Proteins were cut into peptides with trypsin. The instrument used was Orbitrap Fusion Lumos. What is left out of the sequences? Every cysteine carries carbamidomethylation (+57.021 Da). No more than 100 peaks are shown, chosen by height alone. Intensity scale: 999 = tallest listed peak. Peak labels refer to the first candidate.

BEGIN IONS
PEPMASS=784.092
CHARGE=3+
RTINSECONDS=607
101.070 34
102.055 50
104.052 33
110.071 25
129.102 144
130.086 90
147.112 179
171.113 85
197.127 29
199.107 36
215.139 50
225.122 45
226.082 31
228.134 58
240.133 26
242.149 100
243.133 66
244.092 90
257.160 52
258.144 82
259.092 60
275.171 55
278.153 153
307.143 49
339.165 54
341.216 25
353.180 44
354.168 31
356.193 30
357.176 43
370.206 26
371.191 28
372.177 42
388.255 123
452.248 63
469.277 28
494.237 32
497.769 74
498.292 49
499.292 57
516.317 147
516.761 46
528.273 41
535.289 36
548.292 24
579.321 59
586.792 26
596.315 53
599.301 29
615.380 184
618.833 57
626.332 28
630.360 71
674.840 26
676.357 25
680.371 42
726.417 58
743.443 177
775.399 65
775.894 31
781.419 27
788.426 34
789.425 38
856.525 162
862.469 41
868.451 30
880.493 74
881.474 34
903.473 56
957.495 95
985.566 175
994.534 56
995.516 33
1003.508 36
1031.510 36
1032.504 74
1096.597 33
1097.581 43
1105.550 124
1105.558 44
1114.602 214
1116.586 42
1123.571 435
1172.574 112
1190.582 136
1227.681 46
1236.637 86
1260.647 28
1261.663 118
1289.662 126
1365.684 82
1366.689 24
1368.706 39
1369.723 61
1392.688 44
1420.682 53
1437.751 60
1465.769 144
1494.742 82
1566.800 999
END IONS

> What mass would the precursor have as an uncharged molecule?
The calculation (m/z − 1.00728) × 3 returns 2349.254 Da.

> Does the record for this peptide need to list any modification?
No.

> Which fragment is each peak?
147.11 → y1 +K
275.17 → y2 +Q
388.26 → y3 +L
516.32 → y4 +Q
615.38 → y5 +V
743.44 → y6 +Q
856.53 → y7 +L
985.57 → y8 +E
1114.60 → y9 +E
1227.68 → y10 +L
579.32 → b5
680.37 → b6 +T
781.42 → b7 +T
880.49 → b8 +V
994.53 → b9 +N
497.77 → b9++
1123.57 → b10 +E
618.83 → b11++ +L
1365.68 → b12 +E
1494.74 → b13 +E
868.45 → b15++ +LQ
129.10 → y1-H2O
130.09 → y1-NH3
257.16 → y2-H2O
258.14 → y2-NH3
499.29 → y4-NH3
726.42 → y6-NH3
1096.60 → y9-H2O
1097.58 → y9-NH3
862.47 → b8-H2O
1105.56 → b10-H2O
674.84 → b12-NH3++
339.17 → int(NEL-H2O)
341.22 → int(LQV)
353.18 → int(ELQ-H2O)
354.17 → int(ELE-H2O)
356.19 → int(QVQ)
357.18 → int(NEL)
370.21 → int(QLQ)
371.19 → int(ELQ)
372.18 → int(ELE)
469.28 → int(LQVQ)
101.07 → imm Q
102.06 → imm E
110.07 → imm H
1366.69 → b12 isotope

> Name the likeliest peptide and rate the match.
IKEHATTVNELEELQVQLQK [0.99]

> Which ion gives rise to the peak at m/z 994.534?
mz=994.534; ion=b9; description=the first 9 residues (IKEHATTVN), charge 1+

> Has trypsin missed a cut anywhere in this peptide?
1 left uncut: after K2.

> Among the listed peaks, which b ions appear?
b5, b6, b7, b8, b9, b10, b11, b12, b13 and b15.